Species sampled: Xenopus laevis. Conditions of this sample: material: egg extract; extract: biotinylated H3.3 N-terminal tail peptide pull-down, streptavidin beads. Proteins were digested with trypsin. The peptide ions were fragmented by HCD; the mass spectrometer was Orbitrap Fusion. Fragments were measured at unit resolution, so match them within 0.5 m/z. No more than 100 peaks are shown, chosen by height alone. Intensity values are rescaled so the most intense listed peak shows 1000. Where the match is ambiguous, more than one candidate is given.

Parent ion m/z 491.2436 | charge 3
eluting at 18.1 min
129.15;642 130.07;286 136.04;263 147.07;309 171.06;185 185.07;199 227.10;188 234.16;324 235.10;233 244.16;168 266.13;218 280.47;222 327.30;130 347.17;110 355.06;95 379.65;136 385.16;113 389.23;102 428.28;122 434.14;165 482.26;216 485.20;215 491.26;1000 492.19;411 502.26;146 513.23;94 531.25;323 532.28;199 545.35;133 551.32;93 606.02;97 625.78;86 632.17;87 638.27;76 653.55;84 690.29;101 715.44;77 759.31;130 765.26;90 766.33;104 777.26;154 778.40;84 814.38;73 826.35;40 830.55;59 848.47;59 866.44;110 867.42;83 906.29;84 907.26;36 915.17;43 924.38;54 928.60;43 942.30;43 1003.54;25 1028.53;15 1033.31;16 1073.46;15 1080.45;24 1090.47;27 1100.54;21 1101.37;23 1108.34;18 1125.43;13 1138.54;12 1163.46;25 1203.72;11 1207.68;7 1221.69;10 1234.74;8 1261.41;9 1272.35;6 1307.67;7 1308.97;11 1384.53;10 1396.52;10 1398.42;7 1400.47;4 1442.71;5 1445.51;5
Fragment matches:
129.15,y1-H2O+
234.16,y2+
531.25,y5+
147.07,y1+
266.13,y5++
485.20,prec-H2O+++
227.10,b2-NH3+
244.16,b2+
434.14,y4+
502.26,y9++
347.17,y3+
866.44,y8+
690.29,b6-NH3+
606.02,y11-H2O++ or b5+
355.06,b3-NH3+
513.23,y5-H2O+
765.26,y7+
924.38,b8-NH3+
1003.54,y9+
1100.54,y10+
1108.34,b10-NH3+
1125.43,b10+
Candidate sequences:
* QDQPHTSFPSLSK, probability 99%
Chemical formula: C64H98N18O22
Theoretical neutral mass: 1470.7103 Da
Error: -0.9 ppm
Protein match: Late histone H2B.2.2 (XB5731801.S, A0A1L8ENU1)
Protein positions: 41-53
Precursor neutral mass: 1470.709 Da
Stretches of unproven order: Q1-D2, S7-F8